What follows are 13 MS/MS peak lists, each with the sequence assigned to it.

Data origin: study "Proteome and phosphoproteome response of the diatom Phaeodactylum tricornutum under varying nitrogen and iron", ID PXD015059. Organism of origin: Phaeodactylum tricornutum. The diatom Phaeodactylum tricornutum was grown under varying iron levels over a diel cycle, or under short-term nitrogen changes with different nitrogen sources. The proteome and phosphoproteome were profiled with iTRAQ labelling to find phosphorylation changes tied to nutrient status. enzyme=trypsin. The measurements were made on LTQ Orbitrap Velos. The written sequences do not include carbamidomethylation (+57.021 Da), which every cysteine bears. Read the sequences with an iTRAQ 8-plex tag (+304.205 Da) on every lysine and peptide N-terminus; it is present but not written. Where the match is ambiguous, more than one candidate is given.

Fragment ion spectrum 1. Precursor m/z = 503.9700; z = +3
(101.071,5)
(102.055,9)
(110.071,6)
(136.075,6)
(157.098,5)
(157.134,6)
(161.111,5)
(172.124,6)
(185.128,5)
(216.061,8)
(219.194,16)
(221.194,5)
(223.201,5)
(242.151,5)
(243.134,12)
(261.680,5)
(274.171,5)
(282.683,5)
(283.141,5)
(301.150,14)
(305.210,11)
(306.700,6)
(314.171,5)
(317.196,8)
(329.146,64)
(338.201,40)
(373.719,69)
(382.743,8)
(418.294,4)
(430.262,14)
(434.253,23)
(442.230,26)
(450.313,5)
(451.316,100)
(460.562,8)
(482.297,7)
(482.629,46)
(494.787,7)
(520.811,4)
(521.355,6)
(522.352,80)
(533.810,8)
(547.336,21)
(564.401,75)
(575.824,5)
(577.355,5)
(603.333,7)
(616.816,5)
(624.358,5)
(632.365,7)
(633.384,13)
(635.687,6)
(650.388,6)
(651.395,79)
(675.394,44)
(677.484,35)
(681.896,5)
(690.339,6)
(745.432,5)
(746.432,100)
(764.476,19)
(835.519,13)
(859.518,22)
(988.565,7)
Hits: {"ELQALEAK": "90%"}
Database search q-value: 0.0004 | Taxon: Phaeodactylum tricornutum
Annotation: 746.432 -> b4; 451.316 -> y1; 522.352 -> y2; 651.395 -> y3; 675.394 -> b3; 442.230 -> internal QALE; 434.253 -> b1; 859.518 -> b5; 547.336 -> b2; 764.476 -> y4; 835.519 -> y5; 633.384 -> y3-H2O; 243.134 -> internal LE; 305.210 -> whole tag; 102.055 -> imm E; 317.196 -> y3-H2O(2+); 382.743 -> y4(2+); 988.565 -> b6; 157.134 -> internal AL-CO; 261.680 -> y2(2+); 101.071 -> imm Q; 314.171 -> internal ALE; 242.151 -> internal LQ; 185.128 -> internal AL

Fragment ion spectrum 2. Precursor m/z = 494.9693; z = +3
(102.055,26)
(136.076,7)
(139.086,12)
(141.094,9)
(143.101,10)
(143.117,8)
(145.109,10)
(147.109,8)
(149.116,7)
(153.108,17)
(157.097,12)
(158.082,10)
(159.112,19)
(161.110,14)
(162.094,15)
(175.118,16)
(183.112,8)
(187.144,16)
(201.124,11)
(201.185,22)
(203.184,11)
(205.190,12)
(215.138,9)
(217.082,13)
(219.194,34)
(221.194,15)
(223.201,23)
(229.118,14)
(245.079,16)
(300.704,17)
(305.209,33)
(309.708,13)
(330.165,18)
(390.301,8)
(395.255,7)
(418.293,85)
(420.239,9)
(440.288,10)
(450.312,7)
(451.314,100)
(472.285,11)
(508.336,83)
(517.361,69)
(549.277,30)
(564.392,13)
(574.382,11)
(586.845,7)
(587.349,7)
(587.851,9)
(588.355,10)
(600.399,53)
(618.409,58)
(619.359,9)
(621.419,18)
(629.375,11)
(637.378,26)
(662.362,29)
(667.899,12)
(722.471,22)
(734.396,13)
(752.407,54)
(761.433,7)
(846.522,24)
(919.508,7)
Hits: {"IVTLDEGK": "99%"}
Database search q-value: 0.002 | Taxon: Phaeodactylum tricornutum
Annotation: 451.314 -> y1; 418.293 -> b1; 508.336 -> y2; 517.361 -> b2; 618.409 -> b3; 752.407 -> y4; 600.399 -> b3-H2O; 305.209 -> whole tag; 102.055 -> imm E; 637.378 -> y3; 846.522 -> b5; 330.165 -> internal TLD; 187.144 -> internal TL-CO; 229.118 -> internal LD; 734.396 -> y4-H2O; 201.124 -> internal VT; 215.138 -> internal TL; 183.112 -> internal VT-H2O; 390.301 -> a1

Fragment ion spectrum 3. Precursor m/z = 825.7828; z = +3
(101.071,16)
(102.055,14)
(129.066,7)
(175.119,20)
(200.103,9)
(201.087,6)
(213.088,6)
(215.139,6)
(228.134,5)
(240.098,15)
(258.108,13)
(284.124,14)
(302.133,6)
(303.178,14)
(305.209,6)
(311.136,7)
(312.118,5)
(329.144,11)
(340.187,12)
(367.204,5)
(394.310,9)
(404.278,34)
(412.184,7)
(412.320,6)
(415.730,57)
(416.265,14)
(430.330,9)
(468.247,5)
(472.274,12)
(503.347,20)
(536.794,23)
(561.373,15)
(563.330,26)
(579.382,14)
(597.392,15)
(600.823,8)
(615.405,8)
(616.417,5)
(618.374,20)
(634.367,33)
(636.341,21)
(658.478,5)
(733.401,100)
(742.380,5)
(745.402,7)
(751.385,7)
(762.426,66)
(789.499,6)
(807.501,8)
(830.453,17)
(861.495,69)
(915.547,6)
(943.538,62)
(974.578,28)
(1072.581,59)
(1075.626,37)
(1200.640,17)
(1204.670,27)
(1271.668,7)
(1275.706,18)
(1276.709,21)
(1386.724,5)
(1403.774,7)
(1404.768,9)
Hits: {"VVDDPLEQAETLVQAFLQR": "99%"}
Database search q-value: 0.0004 | Taxon: Phaeodactylum tricornutum
Annotation: 733.401 -> b4; 861.495 -> y7; 762.426 -> y6; 943.538 -> b6; 1072.581 -> b7; 1075.626 -> y9; 404.278 -> b1; 634.367 -> y5; 974.578 -> y8; 1204.670 -> y10; 563.330 -> y4; 1276.709 -> y11 M+1; 175.119 -> y1; 618.374 -> b3; 503.347 -> b2; 1275.706 -> y11; 1200.640 -> b8; 830.453 -> b5; 101.071 -> imm Q; 240.098 -> internal EQ-H2O; 416.265 -> y3; 303.178 -> y2; 102.055 -> imm E; 284.124 -> internal AET-H2O; 258.108 -> internal EQ; 340.187 -> internal PLE; 329.144 -> internal EQA; 1404.768 -> y12 M+1; 200.103 -> internal QA; 745.402 -> y6-NH3; 311.136 -> internal EQA-H2O; 1403.774 -> y12; 1271.668 -> b9; 915.547 -> a6; 201.087 -> internal AE; 302.133 -> internal AET; 213.088 -> internal DP; 215.139 -> internal TL; 1386.724 -> y12-NH3; 228.134 -> internal VQ; 468.247 -> internal PLEQ

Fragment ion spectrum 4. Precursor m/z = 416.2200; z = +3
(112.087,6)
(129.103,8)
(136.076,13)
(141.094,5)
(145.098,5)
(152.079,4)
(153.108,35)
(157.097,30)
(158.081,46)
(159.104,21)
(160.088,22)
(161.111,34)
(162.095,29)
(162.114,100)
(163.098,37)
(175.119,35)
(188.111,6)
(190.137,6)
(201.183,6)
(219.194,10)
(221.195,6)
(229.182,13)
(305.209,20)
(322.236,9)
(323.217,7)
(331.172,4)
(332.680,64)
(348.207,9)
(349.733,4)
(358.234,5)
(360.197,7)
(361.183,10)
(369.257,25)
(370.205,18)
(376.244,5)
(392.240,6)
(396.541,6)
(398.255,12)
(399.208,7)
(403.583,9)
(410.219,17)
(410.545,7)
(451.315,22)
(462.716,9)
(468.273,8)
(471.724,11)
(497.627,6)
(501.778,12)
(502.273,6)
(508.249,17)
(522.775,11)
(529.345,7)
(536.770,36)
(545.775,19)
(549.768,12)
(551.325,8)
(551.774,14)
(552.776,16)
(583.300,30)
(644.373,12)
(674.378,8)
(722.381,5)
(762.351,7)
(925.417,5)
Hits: {"YDRFGER": "95%"}
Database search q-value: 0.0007 | Taxon: Phaeodactylum tricornutum
Annotation: 332.680 -> y5(2+); 536.770 -> b6(2+); 175.119 -> y1; 583.300 -> b2; 305.209 -> whole tag; 370.205 -> b3(2+); 508.249 -> y4; 410.219 -> p-H2O(3+); 136.076 -> imm Y; 361.183 -> y3; 468.273 -> b1; 762.351 -> y6-NH3; 410.545 -> p-NH3(3+); 112.087 -> imm R-NH3; 722.381 -> b3-NH3

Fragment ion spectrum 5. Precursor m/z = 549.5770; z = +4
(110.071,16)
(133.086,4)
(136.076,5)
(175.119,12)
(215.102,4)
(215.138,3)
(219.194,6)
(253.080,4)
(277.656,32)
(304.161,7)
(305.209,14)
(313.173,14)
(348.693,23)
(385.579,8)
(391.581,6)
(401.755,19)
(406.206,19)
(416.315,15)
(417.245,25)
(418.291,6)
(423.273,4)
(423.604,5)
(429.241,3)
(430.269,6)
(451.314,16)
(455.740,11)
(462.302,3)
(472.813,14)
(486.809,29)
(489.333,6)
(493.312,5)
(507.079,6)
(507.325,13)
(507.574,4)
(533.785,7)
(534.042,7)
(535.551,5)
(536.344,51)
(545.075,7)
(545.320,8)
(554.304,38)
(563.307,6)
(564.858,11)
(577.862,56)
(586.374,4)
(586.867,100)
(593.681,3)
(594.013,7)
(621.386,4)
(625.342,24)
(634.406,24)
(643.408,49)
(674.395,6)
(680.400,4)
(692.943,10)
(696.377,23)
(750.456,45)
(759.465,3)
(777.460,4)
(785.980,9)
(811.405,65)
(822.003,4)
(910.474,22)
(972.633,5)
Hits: {"LRLDGIVTLVDAAHLER": "99%"}
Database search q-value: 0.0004 | Taxon: Phaeodactylum tricornutum
Annotation: 586.867 -> b8(2+); 811.405 -> y7; 577.862 -> b8-H2O(2+); 536.344 -> b7(2+); 643.408 -> b9(2+); 750.456 -> b11(2+); 554.304 -> y4; 277.656 -> y4(2+); 486.809 -> b6(2+); 417.245 -> y3; 625.342 -> y5; 634.406 -> b9-H2O(2+); 348.693 -> y6(2+); 696.377 -> y6; 910.474 -> y8; 401.755 -> b4(2+); 406.206 -> y7(2+); 110.071 -> imm H; 313.173 -> y5(2+); 175.119 -> y1; 455.740 -> y8(2+); 692.943 -> b10(2+); 785.980 -> b12(2+); 545.320 -> p-NH3(4+); 304.161 -> y2; 545.075 -> p-H2O(4+); 418.291 -> b1; 674.395 -> b16(3+); 430.269 -> b5(2+); 215.102 -> internal VD; 777.460 -> b12-NH3(2+); 593.681 -> b14(3+); 215.138 -> internal TL

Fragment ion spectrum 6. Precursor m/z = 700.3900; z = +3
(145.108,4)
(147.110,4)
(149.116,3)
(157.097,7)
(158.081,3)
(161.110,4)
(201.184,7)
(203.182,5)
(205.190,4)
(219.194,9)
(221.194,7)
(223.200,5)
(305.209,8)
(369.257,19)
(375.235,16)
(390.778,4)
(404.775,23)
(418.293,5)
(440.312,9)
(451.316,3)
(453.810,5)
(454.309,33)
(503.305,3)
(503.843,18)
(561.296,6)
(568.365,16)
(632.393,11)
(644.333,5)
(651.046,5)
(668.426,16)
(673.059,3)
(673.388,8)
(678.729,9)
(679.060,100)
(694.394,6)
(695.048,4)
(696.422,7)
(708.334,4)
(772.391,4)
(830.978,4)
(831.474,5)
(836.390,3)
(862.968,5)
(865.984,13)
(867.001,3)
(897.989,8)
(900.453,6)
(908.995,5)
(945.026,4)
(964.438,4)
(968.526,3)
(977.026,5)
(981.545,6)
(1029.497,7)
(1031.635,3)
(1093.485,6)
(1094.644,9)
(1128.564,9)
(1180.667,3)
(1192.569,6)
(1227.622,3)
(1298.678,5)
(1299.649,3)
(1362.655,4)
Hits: {"KAVVEQQM(ox)ADLSR": "99%"}
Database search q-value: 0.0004 | Taxon: Phaeodactylum tricornutum
Annotation: 679.060 -> p-CH4SO(3+); 454.309 -> b3(2+); 404.775 -> b2(2+); 369.257 -> b1(2+); 503.843 -> b4(2+); 375.235 -> y3; 568.365 -> b5(2+); 632.393 -> b6(2+); 305.209 -> whole tag; 696.422 -> b7(2+); 1093.485 -> y9; 561.296 -> y5; 694.394 -> p-H2O(3+); 862.968 -> b10(2+); 644.333 -> y6-CH4SO; 964.438 -> y8; 708.334 -> y6; 772.391 -> y7-CH4SO; 1362.655 -> y12; 836.390 -> y7; 1227.622 -> y11-CH4SO

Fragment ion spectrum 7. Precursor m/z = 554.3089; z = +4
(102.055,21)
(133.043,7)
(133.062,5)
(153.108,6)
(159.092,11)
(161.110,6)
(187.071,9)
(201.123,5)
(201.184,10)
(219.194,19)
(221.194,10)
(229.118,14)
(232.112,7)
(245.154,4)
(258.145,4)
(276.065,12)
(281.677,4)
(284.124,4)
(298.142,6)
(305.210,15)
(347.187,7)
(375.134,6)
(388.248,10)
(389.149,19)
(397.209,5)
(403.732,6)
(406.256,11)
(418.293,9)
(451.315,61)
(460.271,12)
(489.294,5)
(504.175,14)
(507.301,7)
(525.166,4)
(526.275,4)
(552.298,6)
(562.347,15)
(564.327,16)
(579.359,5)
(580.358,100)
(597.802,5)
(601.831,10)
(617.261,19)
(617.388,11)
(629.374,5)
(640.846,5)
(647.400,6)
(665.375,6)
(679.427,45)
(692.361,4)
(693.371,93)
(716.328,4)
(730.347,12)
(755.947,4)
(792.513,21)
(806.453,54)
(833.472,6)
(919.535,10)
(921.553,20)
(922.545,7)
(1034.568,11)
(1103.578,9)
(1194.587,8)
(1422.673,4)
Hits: {"TTGEILDCVELVEK": "99%"}
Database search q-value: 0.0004 | Taxon: Phaeodactylum tricornutum
Annotation: 580.358 -> y2; 693.371 -> b4; 451.315 -> y1; 806.453 -> b5; 679.427 -> y3; 102.055 -> imm E; 792.513 -> y4; 921.553 -> y5; 389.149 -> internal LDC; 564.327 -> b3; 305.210 -> whole tag; 562.347 -> y2-H2O; 504.175 -> internal DCVE; 229.118 -> internal LD; 276.065 -> internal DC; 406.256 -> b1; 1034.568 -> b7; 388.248 -> y4-NH3(2+); 919.535 -> b6; 187.071 -> internal GE; 1194.587 -> b8; 507.301 -> b2; 133.043 -> imm C(cam); 665.375 -> a4; 375.134 -> internal DCV; 201.123 -> internal LD-CO; 489.294 -> b2-H2O; 281.677 -> y2-H2O(2+)

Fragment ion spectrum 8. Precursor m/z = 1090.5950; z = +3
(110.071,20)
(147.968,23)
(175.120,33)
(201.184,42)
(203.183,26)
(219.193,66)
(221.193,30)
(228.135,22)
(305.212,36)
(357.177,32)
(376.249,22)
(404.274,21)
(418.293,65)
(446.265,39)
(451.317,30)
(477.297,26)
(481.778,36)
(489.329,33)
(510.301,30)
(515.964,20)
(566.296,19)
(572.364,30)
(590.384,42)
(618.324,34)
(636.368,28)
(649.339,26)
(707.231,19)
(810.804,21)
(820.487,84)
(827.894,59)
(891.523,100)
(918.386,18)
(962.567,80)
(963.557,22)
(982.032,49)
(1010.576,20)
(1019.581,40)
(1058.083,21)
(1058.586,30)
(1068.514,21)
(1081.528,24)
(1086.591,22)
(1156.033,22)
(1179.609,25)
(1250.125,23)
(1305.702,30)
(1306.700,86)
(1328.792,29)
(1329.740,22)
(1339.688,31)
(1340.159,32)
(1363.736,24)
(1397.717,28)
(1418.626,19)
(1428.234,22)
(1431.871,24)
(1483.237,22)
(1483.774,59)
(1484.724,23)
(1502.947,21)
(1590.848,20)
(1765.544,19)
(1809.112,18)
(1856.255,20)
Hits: {"LAM(ox)LAAAGCM(ox)AQELANGKGILENLGL": "90%"}
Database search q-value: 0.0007 | Taxon: Phaeodactylum tricornutum
Annotation: 891.523 -> b6; 1306.700 -> b20(2+); 820.487 -> b5; 962.567 -> b7; 418.293 -> b1; 1019.581 -> b8; 305.212 -> whole tag; 489.329 -> b2; 357.177 -> internal LEN; 1397.717 -> b11; 636.368 -> b3; 1179.609 -> b9; 1431.871 -> y11; 963.557 -> y16-H2O(2+)

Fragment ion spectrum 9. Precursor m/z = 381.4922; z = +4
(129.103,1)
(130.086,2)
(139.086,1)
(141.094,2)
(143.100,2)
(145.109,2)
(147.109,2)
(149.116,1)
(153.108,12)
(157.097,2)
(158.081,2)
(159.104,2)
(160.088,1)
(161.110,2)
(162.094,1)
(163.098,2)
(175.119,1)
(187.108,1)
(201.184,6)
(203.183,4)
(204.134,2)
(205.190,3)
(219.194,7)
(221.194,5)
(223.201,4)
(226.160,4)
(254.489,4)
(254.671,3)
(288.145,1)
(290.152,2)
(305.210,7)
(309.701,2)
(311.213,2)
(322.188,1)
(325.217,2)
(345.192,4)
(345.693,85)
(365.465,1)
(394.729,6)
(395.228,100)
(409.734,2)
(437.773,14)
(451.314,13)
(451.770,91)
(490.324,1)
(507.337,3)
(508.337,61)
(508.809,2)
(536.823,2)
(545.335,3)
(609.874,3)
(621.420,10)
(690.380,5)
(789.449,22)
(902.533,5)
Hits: {"RNDVIIGK": "99%"}
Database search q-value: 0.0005 | Taxon: Phaeodactylum tricornutum
Annotation: 395.228 -> b4(2+); 451.770 -> b5(2+); 345.693 -> b3(2+); 508.337 -> y2; 789.449 -> b4; 451.314 -> y1; 621.420 -> y3; 305.210 -> whole tag; 690.380 -> b3; 902.533 -> b5; 226.160 -> y1(2+); 254.671 -> y2(2+); 536.823 -> b7(2+); 311.213 -> y3(2+); 490.324 -> y2-H2O

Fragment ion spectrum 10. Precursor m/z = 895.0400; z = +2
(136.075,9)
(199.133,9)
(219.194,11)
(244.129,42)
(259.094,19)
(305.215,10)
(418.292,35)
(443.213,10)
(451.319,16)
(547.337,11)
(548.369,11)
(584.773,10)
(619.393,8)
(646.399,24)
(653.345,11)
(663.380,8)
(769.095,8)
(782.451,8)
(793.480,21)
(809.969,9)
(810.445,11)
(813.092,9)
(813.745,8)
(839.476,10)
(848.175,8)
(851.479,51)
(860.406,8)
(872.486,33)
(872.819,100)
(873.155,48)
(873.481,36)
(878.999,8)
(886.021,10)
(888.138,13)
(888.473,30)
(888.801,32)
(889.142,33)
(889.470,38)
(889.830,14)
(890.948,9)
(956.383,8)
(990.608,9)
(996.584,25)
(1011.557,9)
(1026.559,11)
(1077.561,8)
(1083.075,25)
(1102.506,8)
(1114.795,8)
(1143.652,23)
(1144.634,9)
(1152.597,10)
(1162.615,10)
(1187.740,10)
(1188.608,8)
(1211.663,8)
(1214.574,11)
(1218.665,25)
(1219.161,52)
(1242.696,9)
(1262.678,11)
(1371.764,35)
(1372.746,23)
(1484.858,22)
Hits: {"IEVFPALLQLEGR": "90%"}
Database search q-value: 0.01 | Taxon: Phaeodactylum tricornutum
Annotation: 418.292 -> b1; 1371.764 -> y12; 996.584 -> y9; 646.399 -> b3; 1143.652 -> y10; 793.480 -> b4; 547.337 -> b2; 305.215 -> whole tag; 1187.740 -> b8; 886.021 -> p-H2O(2+); 1242.696 -> y11

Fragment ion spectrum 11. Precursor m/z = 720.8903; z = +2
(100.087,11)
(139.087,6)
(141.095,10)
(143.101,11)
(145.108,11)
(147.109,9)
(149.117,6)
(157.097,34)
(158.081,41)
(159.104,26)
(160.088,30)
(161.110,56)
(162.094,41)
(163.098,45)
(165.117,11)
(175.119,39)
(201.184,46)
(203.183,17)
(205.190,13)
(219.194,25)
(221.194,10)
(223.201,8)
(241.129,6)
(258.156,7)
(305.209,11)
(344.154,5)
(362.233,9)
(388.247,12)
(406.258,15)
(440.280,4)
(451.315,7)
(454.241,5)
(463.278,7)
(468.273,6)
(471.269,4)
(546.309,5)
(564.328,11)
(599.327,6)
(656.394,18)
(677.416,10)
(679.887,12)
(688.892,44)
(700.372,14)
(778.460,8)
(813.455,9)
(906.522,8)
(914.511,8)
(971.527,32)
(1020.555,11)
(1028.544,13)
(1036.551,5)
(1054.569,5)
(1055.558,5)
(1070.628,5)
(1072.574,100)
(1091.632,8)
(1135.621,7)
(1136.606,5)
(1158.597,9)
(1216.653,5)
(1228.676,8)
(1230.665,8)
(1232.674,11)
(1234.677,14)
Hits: {"TGTLTQNVM(ox)R": "90%"}
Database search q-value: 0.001 | Taxon: Phaeodactylum tricornutum
Annotation: 688.892 -> p-CH4SO(2+); 175.119 -> y1; 971.527 -> y9-CH4SO; 406.258 -> b1; 700.372 -> y6-CH4SO; 564.328 -> b3; 1020.555 -> b7; 677.416 -> b4; 813.455 -> y7-CH4SO; 906.522 -> b6; 778.460 -> b5; 463.278 -> b2; 258.156 -> y2-CH4SO; 599.327 -> y5-CH4SO; 546.309 -> b3-H2O; 471.269 -> y4-CH4SO

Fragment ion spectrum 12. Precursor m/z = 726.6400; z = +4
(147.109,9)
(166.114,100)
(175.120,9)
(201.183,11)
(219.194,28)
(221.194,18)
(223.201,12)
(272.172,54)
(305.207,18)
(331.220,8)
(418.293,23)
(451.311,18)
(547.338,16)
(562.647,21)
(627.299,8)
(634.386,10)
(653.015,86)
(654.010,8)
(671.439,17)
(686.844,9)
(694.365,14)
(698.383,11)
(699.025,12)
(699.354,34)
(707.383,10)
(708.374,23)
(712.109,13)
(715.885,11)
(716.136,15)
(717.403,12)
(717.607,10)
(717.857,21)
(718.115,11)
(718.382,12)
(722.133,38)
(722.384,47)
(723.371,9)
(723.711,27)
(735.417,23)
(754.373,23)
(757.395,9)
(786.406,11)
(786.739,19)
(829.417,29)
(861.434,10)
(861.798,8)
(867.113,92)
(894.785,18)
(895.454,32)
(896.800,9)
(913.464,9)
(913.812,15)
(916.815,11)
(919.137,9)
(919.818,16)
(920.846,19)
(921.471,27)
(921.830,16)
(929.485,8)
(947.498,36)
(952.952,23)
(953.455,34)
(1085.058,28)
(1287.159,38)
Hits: {"LESTPDVGDKAGQSYLSTDRR": "90%"}
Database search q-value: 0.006
Annotation: 166.114 -> y2(2+); 653.015 -> y15(3+); 722.384 -> p-NH3(4+); 1287.159 -> b19(2+); 722.133 -> p-H2O(4+); 947.498 -> b6; 829.417 -> y20(3+); 1085.058 -> y17(2+); 723.711 -> y17(3+); 418.293 -> b1; 735.417 -> b4; 562.647 -> y12(3+); 786.739 -> y19(3+) M+1; 547.338 -> b2; 717.403 -> b4-H2O; 786.406 -> y19(3+); 757.395 -> y18(3+); 175.120 -> y1; 331.220 -> y2; 929.485 -> y14(2+)

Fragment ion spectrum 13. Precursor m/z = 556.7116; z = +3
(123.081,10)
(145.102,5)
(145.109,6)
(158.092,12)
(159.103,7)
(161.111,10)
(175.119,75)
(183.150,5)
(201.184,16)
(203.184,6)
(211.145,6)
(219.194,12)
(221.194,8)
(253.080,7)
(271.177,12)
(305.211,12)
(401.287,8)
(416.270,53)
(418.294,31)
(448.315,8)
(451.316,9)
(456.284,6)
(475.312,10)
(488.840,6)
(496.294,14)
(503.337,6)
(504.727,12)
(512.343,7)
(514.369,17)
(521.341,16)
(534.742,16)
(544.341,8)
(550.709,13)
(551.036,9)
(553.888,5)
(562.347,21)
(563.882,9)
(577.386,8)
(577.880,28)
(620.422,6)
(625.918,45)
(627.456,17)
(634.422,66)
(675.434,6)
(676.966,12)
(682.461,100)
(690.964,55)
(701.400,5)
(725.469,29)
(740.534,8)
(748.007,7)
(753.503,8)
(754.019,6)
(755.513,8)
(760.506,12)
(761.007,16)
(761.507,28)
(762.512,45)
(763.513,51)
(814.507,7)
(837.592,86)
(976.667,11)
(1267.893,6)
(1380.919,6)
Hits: {"LGSIRPLILLIR": "99%"}
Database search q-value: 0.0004 | Taxon: Phaeodactylum tricornutum
Annotation: 682.461 -> b10-NH3(2+); 837.592 -> y7; 175.119 -> y1; 634.422 -> b9(2+); 690.964 -> b10(2+); 416.270 -> b5(2+); 625.918 -> y11(2+); 418.294 -> b1; 577.880 -> b8(2+); 562.347 -> b3; 514.369 -> y4; 627.456 -> y5; 521.341 -> b7(2+); 550.709 -> p-H2O(3+); 271.177 -> y2-NH3; 305.211 -> whole tag; 158.092 -> y1-NH3; 976.667 -> y8-NH3; 475.312 -> b2; 551.036 -> p-NH3(3+); 740.534 -> y6; 544.341 -> b3-H2O; 401.287 -> y3; 814.507 -> b5-NH3; 675.434 -> b4; 456.284 -> b6-NH3(2+); 488.840 -> y8-NH3(2+); 1380.919 -> b10; 211.145 -> internal PL; 553.888 -> y9(2+); 183.150 -> internal PL-CO